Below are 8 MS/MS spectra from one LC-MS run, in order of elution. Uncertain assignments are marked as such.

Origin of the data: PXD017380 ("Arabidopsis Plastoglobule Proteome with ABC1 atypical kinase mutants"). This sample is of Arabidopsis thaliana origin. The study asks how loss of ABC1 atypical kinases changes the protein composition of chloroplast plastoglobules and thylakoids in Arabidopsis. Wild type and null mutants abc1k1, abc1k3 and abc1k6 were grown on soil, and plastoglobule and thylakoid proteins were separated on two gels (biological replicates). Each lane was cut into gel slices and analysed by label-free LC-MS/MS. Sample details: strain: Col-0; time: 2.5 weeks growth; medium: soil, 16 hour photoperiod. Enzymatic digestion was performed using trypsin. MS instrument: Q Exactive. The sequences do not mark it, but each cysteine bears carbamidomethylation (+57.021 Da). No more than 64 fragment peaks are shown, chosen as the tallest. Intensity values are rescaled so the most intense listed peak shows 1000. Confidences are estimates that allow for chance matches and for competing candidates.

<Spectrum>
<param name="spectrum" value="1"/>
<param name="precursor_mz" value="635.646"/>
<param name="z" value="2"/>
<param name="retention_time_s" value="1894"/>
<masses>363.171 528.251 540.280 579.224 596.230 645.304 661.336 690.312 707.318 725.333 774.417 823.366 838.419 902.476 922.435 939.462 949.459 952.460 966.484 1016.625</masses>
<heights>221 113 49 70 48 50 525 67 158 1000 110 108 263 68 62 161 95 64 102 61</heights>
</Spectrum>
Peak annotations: nothing assigned
Sequences that fit: not identified

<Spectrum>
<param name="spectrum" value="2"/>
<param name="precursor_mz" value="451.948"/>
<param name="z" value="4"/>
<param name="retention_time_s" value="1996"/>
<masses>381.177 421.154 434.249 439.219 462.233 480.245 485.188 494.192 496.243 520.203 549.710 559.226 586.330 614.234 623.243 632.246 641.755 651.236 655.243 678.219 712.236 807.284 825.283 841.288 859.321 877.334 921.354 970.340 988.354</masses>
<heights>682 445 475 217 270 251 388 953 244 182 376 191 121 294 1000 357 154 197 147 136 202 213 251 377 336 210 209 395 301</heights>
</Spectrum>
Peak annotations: nothing assigned
Sequences that fit: no confident match

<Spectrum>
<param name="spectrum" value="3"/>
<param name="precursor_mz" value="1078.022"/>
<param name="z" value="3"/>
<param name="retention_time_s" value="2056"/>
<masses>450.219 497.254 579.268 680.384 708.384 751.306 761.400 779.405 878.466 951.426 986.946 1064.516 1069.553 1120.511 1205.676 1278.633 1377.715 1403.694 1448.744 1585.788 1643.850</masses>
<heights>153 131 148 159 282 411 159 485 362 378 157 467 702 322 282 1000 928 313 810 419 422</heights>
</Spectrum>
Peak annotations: nothing assigned
Sequences that fit: unassigned
Several fragments fit a peptide of similar m/z: ELLSAGHAVTILTVGDESSEK/2 at m/z 1078.56, with y4 450.219, y7 751.306, b8 779.405, y9 951.426, y10 1064.516, y13 1377.715, y14 1448.744

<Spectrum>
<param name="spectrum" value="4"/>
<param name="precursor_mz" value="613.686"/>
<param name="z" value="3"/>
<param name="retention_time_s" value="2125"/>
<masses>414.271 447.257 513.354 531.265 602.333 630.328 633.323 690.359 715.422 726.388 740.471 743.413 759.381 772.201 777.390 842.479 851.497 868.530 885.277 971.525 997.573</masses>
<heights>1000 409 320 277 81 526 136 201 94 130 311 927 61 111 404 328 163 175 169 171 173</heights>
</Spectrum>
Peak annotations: nothing assigned
Sequences that fit: no confident match

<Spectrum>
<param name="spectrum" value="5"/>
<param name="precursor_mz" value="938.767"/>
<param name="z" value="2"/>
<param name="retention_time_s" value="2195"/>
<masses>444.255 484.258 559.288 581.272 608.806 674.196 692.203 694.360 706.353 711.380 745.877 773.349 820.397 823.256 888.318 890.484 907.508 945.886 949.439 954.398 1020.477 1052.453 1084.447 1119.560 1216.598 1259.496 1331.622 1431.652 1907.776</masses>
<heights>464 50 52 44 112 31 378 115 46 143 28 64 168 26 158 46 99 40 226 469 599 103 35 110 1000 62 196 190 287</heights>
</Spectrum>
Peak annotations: nothing assigned
Sequences that fit: unassigned

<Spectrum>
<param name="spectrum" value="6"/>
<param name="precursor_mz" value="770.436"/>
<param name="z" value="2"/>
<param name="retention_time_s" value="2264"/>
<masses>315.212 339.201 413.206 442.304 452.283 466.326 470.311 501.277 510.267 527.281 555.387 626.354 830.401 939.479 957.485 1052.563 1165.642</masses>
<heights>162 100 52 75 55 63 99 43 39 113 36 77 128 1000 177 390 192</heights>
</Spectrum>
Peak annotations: nothing assigned
Sequences that fit: no confident match

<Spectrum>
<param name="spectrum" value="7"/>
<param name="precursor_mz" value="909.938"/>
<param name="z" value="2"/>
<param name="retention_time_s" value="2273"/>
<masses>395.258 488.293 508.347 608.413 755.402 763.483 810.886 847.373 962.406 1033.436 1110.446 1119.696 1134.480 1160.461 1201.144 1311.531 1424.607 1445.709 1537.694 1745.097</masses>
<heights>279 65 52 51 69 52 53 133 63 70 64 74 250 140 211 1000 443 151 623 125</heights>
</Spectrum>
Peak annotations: nothing assigned
Sequences that fit: none found

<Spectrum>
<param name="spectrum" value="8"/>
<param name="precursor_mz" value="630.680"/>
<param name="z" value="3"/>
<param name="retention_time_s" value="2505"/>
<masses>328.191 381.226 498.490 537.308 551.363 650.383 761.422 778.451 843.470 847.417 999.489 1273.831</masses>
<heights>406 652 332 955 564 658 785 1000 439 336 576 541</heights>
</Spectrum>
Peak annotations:
y5 537.308
y6 +L 650.383
y7 +Q 778.451
b3 +LDV 328.191
b9 999.489
y7-NH3 761.422
Sequences that fit:
1) LDVLSDLNEIQLGVAYK: 0.90
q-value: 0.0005; Stretches of unproven order: L1-V3, L4-E9, G13-K17